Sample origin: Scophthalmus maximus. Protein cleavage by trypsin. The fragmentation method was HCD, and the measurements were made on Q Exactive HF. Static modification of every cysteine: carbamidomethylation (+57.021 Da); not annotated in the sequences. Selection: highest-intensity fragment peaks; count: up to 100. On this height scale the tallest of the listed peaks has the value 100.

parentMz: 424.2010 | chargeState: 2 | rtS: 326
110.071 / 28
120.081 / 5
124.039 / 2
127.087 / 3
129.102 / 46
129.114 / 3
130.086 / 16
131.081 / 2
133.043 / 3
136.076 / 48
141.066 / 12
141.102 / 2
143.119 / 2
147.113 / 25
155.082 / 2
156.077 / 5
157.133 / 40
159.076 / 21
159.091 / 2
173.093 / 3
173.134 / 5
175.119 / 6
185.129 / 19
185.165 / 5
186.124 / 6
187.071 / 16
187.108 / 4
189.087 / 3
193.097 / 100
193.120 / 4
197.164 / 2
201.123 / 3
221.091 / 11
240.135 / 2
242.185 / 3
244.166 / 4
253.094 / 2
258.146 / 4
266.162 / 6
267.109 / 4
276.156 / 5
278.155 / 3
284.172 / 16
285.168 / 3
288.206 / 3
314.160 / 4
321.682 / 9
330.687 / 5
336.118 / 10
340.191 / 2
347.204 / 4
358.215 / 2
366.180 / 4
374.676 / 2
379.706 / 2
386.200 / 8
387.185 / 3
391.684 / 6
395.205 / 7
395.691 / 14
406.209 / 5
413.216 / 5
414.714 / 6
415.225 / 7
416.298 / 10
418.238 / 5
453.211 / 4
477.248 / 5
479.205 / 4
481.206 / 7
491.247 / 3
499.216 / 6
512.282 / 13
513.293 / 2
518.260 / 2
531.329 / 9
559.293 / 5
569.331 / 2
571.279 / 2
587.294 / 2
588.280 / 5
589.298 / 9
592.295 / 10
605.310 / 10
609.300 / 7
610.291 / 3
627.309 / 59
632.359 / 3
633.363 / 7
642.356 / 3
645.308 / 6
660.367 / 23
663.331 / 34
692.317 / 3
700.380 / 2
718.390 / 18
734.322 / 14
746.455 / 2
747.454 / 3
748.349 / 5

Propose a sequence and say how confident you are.
1) GYDVEHK: 0.99

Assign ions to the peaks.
{"147.113": "y1", "284.172": "y2", "413.216": "y3", "512.282": "y4", "627.309": "y5", "314.160": "y5²⁺", "395.691": "y6²⁺", "221.091": "b2", "336.118": "b3", "129.102": "y1-H2O", "130.086": "y1-NH3", "266.162": "y2-H2O", "395.205": "y3-H2O", "609.300": "y5-H2O", "193.097": "a2", "366.180": "int VEH", "481.206": "int DVEH", "110.071": "imm(H)", "136.076": "imm(Y)"}